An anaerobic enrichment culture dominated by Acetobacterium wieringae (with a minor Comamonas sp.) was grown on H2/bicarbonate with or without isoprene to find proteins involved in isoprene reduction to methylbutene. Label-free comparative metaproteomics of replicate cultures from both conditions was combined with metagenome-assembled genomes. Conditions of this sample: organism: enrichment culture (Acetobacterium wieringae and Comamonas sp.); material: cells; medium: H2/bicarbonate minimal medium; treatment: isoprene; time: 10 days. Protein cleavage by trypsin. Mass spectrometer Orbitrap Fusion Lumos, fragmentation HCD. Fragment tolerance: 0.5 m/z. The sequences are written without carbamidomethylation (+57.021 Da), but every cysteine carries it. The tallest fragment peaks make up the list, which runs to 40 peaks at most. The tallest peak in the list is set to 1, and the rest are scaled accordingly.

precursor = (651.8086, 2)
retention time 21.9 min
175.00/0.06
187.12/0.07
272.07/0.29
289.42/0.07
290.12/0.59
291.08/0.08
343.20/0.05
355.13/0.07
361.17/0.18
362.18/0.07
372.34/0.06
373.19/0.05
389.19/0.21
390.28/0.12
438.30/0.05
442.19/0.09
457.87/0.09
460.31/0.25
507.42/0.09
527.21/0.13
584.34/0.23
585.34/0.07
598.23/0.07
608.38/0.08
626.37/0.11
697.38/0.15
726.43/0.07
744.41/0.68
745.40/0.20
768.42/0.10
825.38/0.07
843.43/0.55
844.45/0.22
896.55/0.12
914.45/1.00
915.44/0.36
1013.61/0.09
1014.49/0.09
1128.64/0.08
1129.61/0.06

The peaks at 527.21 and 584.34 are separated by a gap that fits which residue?
Delta = 57.13; match: glycine (G) (residue mass 57.02).

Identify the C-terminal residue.
It is lysine (K).

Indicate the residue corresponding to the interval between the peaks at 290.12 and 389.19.
The spacing comes out at 99.07. That corresponds to valine (V), residue mass 99.07.

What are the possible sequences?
{"SSDVAVCGHTAAK": 0.99}

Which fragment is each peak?
m/z 390.28: y4
m/z 527.21: y5 +H
m/z 584.34: y6 +G
m/z 744.41: y7 +C
m/z 843.43: y8 +V
m/z 914.45: y9 +A
m/z 457.87: y9²⁺
m/z 1013.61: y10 +V
m/z 507.42: y10²⁺
m/z 1128.64: y11 +D
m/z 608.38: y12²⁺ +S
m/z 175.00: b2 +SS
m/z 290.12: b3 +D
m/z 389.19: b4 +V
m/z 460.31: b5 +A
m/z 1014.49: b10
m/z 372.34: y4-H2O
m/z 726.43: y7-H2O
m/z 825.38: y8-H2O
m/z 896.55: y9-H2O
m/z 272.07: b3-H2O
m/z 442.19: b5-H2O
m/z 361.17: a4
m/z 585.34: y6 M+1
m/z 745.40: y7 M+1
m/z 844.45: y8 M+1
m/z 915.44: y9 M+1
m/z 1129.61: y11 M+1

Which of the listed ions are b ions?
b2, b3, b4, b5 and b10.

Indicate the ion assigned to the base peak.
Assignment for m/z 914.45: y9, i.e. the last 9 residues (AVCGHTAAK), charge 1+.

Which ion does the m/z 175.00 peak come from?
m/z 175.00 is due to b2, that is, the first 2 residues (SS), charge 1+.

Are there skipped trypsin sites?
None were missed.